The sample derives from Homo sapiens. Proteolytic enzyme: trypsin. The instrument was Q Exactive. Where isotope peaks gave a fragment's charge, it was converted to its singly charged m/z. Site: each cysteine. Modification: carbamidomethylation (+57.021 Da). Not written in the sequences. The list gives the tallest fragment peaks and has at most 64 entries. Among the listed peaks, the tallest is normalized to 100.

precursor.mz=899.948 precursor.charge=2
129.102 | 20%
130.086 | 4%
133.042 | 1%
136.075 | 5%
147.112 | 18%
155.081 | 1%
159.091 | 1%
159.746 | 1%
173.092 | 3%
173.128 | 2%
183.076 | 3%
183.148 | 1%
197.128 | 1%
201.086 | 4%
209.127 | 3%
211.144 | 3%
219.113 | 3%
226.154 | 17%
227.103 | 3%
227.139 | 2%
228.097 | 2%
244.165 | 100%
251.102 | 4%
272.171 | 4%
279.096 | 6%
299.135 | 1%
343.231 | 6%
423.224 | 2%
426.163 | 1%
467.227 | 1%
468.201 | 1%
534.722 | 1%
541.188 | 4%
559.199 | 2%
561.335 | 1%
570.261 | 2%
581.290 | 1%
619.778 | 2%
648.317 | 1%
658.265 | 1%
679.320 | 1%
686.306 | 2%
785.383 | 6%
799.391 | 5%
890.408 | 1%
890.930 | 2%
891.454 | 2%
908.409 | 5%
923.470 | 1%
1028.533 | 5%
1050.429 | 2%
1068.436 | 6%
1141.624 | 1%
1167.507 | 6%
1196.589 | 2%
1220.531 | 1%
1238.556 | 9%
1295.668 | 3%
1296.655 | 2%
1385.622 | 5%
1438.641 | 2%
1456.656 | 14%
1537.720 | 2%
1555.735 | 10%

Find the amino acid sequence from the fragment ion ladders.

The neutral mass of the precursor (m/z 899.948, 2+) is 1797.881 Da.

For the y series, read from the C-terminus and start from water plus a proton (19.018):
y1 147.112: +128.094 = K
y2 244.165: +97.053 = P
y3 343.231: +99.066 = V
y5 561.335: +218.104 = a gap consistent with A + F
y(n) 1028.533: +467.198 = an open gap
y(n) 1141.624: +113.091 = L/I
How far from the last y ion to MH+? 657.26 = an open gap

Series: b; read from: N-terminus; start: a proton (1.007):
b2 201.086: +200.079 = a gap consistent with A + E
b(n) 559.199: +358.113 = an open gap
b(n) 658.265: +99.066 = V
b(n) 908.409: +250.144 = a gap consistent with H + L/I
b(n) 1068.436: +160.027 = C(+57.02)
b(n) 1167.507: +99.071 = V
b(n) 1238.556: +71.049 = A
b(n) 1385.622: +147.066 = F
b(n) 1456.656: +71.034 = A
b(n) 1555.735: +99.079 = V
Taking water and the last b ion from MH+ leaves 225.14 = a gap consistent with K + P

Given the precursor mass, the b ion at 908.409 and the y ion at 1028.533 break bonds that are 137.05 apart: H

Combined: (200.079 Da)(358.113 Da)VLHCVAFAVPK. These steps give only the mass of each gap. L is written for L/I.

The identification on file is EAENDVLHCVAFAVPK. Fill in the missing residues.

200.079 Da is EA, whose residues add up to 200.080.
358.113 Da is END, whose residues add up to 358.112.
Its calculated mass is 1797.872 Da, and the precursor gives 1797.881.

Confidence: 99%
What each peak is: 129.10 y1-H2O+ | 130.09 y1-NH3+ | 133.04 C(cam) immonium | 147.11 y1+ | 173.09 a2+ | 183.08 b2-H2O+ | 197.13 int. VP | 201.09 b2+ | 219.11 int. AF | 226.15 y2-H2O+ | 227.14 y2-NH3+ | 244.17 y2+ | 343.23 y3+ | 426.16 b4-H2O+ | 468.20 int. HCVA | 534.72 b9++ | 541.19 b5-H2O+ | 559.20 b5+ | 561.34 y5+ | 619.78 b11++ | 658.27 b6+ | 890.41 b8-H2O+ | 890.93 precursor-H2O++ | 908.41 b8+ | 1028.53 y9+ | 1050.43 b9-H2O+ | 1068.44 b9+ | 1141.62 y10+ | 1167.51 b10+ | 1220.53 b11-H2O+ | 1238.56 b11+ | 1385.62 b12+ | 1438.64 b13-H2O+ | 1456.66 b13+ | 1537.72 b14-H2O+ | 1555.74 b14+